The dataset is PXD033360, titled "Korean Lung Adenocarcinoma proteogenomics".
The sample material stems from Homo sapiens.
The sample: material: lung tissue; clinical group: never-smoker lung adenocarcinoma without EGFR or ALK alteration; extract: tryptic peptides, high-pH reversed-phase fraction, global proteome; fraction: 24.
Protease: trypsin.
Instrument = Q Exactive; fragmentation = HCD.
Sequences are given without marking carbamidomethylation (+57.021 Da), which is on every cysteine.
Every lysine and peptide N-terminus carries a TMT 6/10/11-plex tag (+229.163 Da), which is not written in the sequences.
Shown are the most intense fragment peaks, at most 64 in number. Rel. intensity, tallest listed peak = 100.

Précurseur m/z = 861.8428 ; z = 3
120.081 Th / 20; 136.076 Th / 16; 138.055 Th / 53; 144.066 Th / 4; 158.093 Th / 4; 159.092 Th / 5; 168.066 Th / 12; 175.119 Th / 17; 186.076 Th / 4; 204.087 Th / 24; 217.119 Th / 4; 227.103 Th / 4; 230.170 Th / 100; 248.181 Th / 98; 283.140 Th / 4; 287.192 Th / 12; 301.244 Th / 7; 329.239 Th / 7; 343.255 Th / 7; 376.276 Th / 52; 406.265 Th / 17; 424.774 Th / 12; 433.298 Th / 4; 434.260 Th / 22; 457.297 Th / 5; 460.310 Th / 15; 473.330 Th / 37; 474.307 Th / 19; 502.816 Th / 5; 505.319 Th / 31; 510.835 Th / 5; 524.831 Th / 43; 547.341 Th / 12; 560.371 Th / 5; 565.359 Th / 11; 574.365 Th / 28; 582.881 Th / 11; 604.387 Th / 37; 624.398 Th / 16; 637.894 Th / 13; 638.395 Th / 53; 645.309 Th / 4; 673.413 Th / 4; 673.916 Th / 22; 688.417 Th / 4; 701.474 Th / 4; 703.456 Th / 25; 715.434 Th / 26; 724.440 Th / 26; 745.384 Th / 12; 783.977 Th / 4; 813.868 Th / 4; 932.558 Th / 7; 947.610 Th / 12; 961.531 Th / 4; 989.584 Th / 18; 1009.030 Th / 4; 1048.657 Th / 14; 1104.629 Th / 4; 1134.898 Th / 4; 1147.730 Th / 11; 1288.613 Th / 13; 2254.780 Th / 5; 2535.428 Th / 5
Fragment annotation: 376.276 y1 +K | 505.319 y2 +E | 604.387 y3 +V | 703.456 y4 +V | 932.558 y6 +TQ | 989.584 y7 +G | 701.474 b2 +NK | 424.774 b3^2 +F | 947.610 b4 +V | 474.307 b4^2 | 1048.657 b5 +T | 524.831 b5^2 | 1147.730 b6 +V | 574.365 b6^2 | 638.395 b7^2 +Q | 673.916 b8^2 +A | 724.440 b9^2 +T | 1104.629 b16^2 | 565.359 b6-18^2 | 715.434 b9-18^2 | 120.081 immonium F | 230.170 tag ion
Putative peptide: NKFVTVQATFGTQVVEK 0.99
Formula: C110[13C]12H198N25[15N]3O32
Calculated mass: 2582.5041 Da
Backbone bonds with an ion: 14 of 16
Neutral mass: 2582.507 Da
Order not fixed by the main ion series: N1-K2, T12-Q13